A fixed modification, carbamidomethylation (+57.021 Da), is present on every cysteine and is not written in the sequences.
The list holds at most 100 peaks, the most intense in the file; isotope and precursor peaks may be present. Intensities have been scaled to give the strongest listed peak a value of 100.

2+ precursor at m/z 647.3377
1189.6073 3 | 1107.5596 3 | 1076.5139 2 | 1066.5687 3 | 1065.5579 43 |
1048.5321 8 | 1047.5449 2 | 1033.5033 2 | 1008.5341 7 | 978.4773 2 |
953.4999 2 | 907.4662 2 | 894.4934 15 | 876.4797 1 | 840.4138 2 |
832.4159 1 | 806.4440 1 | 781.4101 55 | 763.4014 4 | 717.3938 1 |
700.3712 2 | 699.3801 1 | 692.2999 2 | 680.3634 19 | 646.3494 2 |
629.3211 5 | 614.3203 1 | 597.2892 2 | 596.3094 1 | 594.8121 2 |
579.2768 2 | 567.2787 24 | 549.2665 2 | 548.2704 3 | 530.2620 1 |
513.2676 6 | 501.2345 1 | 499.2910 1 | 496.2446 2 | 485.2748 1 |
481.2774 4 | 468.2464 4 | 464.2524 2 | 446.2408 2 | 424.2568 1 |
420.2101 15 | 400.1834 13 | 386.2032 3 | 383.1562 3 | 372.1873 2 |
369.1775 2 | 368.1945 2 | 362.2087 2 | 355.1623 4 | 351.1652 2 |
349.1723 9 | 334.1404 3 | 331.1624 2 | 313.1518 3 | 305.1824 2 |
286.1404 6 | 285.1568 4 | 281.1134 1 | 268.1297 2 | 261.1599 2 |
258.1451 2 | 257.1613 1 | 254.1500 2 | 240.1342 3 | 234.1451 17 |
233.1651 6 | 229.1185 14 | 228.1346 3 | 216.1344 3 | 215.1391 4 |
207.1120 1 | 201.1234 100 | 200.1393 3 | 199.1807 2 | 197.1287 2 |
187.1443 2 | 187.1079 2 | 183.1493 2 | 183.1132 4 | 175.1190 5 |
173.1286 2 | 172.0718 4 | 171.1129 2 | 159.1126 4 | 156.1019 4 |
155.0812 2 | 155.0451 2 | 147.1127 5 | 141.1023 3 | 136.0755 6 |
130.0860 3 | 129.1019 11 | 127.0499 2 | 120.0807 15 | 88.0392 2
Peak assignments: 147.1127 y1, 234.1451 y2, 349.1723 y3, 420.2101 y4, 567.2787 y5, 680.3634 y6, 781.4101 y7, 894.4934 y8, 1008.5341 y9, 1065.5579 y10, 229.1185 b2, 286.1404 b3, 400.1834 b4, 513.2676 b5, 614.3203 b6, 129.1019 y1-18, 130.0860 y1-17, 216.1344 y2-18, 331.1624 y3-18, 549.2665 y5-18, 763.4014 y7-18, 876.4797 y8-18, 1047.5449 y10-18, 1048.5321 y10-17, 268.1297 b3-18, 383.1562 b4-17, 496.2446 b5-17, 596.3094 b6-18, 597.2892 b6-17, 88.0392 a1, 201.1234 a2, 258.1451 a3, 372.1873 a4, 485.2748 a5, 171.1129 int. IG, 172.0718 int. GN, 187.1443 int. IT-28, 197.1287 int. IT-18, 200.1393 int. NI-28, 215.1391 int. IT, 228.1346 int. NI, 233.1651 int. LF-28, 261.1599 int. LF, 285.1568 int. IGN, 334.1404 int. FAD, 362.2087 int. TLF, 386.2032 int. GNIT, 120.0807 imm F, 1066.5687 y10 iso1
Suggested sequence: DIGNITLFADSK (99%)
Mods: none
Formula: C57H92N14O20
Theoretical neutral mass: 1292.6612 Da
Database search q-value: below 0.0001
Species: Pisum sativum
Measured neutral mass: 1292.661 Da

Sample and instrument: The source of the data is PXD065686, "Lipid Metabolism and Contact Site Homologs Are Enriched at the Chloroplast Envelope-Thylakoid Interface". The sample originates from Lathyrus oleraceus. Experimental condition: material: chloroplast membrane fraction; extract: sucrose gradient membrane fraction, in-gel tryptic digest. The peptides come from proteins digested with trypsin. Instrument: Orbitrap Eclipse.